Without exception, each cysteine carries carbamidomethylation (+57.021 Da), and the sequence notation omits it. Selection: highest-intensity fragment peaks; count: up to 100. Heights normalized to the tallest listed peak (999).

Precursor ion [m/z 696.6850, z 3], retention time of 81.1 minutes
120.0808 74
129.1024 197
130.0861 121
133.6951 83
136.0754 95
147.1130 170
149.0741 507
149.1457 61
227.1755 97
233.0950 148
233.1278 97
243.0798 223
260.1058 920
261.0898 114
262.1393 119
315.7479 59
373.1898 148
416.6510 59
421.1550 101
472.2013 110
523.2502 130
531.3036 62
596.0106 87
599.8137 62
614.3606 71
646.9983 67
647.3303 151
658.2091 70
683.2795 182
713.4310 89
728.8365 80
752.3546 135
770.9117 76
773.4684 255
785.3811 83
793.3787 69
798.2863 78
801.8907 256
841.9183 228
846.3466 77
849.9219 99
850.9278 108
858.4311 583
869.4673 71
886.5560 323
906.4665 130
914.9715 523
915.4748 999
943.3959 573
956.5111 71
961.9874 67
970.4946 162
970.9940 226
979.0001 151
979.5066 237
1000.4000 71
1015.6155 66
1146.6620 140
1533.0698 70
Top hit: MQILVERFKPYCNFDK (99%)
Molecular formula: C95H146N24O25S2
Calculated monoisotopic mass: 2087.0332 Da
Precursor error: -0.0 ppm
Matched intensity: 66%
Observed mass: 2087.033 Da
Matched peaks: 120.0808 is F immonium | 129.1024 is y1-H2O | 130.0861 is y1-NH3 | 136.0754 is Y immonium | 147.1130 is y1 | 227.1755 is int. IL | 243.0798 is b2-NH3 | 260.1058 is b2 | 262.1393 is y2 | 373.1898 is b3 | 421.1550 is int. PYC | 472.2013 is y7^2 | 523.2502 is y4 | 683.2795 is y5 | 752.3546 is y11^2 | 793.3787 is y12-NH3^2 | 801.8907 is y12^2 | 846.3466 is y6 | 849.9219 is y13-NH3^2 | 858.4311 is y13^2 | 906.4665 is y14-NH3^2 | 914.9715 is y14^2 | 915.4748 is y14^2 13C | 943.3959 is y7 | 970.4946 is y15-NH3^2 | 970.9940 is y15-NH3^2 13C | 979.0001 is y15^2 | 979.5066 is y15^2 13C

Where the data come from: Peptides were produced with trypsin as the protease. The peptide ions were fragmented by HCD; the mass spectrometer was Orbitrap Exploris 480.